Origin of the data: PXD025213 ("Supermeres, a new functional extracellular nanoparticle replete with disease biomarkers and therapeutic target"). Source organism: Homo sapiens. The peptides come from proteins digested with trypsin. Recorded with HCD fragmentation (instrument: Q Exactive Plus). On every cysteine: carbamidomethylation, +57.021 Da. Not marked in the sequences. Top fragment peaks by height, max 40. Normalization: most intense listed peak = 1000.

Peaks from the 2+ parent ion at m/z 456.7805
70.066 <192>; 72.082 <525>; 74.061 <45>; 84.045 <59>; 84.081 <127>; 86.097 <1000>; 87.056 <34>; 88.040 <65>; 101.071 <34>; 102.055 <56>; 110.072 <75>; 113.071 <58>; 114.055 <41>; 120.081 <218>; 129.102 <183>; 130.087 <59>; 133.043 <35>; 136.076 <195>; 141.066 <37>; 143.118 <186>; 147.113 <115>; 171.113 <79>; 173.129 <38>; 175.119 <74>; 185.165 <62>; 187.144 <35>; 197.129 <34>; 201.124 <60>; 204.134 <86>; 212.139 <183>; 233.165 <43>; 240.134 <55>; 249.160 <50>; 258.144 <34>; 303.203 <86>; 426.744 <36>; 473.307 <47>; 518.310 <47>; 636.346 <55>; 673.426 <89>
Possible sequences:
- [+26.0157]-NVSIGIVGK, probability 90%
Calculated monoisotopic mass: 911.5440 Da
Intensity explained: 68%
From protein: Proteasome subunit alpha type-1 (PSMA1, P25786)
Protein's organism: Homo sapiens
Neutral mass: 911.546 Da
Order taken from the database: S3-I4, G5-I6
Matched peaks:
72.082,immonium V
84.081,immonium K-NH3
86.097,immonium L/I
87.056,immonium N
113.071,a1
129.102,y1-H2O
130.087,y1-NH3
141.066,b1
143.118,int IG-CO
147.113,y1
171.113,int IG
173.129,int SI-CO
201.124,int SI
204.134,y2
212.139,a2
240.134,b2
258.144,int SIG
303.203,y3
473.307,y5
673.426,y7